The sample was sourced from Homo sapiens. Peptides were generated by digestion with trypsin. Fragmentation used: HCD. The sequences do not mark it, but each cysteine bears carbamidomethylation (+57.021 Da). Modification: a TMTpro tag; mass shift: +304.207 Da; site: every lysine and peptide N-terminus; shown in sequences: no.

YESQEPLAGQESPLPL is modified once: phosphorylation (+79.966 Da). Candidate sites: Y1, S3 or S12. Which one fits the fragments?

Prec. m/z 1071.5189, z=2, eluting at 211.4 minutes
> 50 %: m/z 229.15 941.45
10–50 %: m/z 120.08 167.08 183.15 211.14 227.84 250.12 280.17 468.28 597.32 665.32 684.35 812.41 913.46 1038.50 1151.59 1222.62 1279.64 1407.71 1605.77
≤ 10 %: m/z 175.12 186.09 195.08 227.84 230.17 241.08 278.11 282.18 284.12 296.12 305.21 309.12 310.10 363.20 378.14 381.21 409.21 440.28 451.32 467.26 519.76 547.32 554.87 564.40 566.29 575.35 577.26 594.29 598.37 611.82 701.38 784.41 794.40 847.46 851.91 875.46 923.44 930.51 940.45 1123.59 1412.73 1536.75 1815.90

Answer: S12 (YESQEPLAGQES[Phospho]PLPL). Judged by b5 at 941.45, b7 at 1151.59 and b8 at 1222.62, the fit is to S12 and not to S3. Agreement with b5 at 941.45, b7 at 1151.59 and b8 at 1222.62 is found for S12 but not for Y1.

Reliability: 0.99
Assignments: 186.09 = int GQ | 211.14 = y2-H2O | 229.15 = y2 | 282.18 = int PLA | 305.21 = whole tag | 378.14 = int S[Phospho]PL | 440.28 = a1 | 467.26 = int PLAGQ | 468.28 = b1 | 597.32 = b2 | 684.35 = b3 | 784.41 = a4 | 794.40 = b4-H2O | 812.41 = b4 | 913.46 = a5 | 923.44 = b5-H2O | 941.45 = b5 | 1038.50 = b6 | 1123.59 = a7 | 1151.59 = b7 | 1222.62 = b8 | 1279.64 = b9 | 1407.71 = b10 | 1536.75 = b11 | 1605.77 = b12-H3PO4 | 1815.90 = b14-H3PO4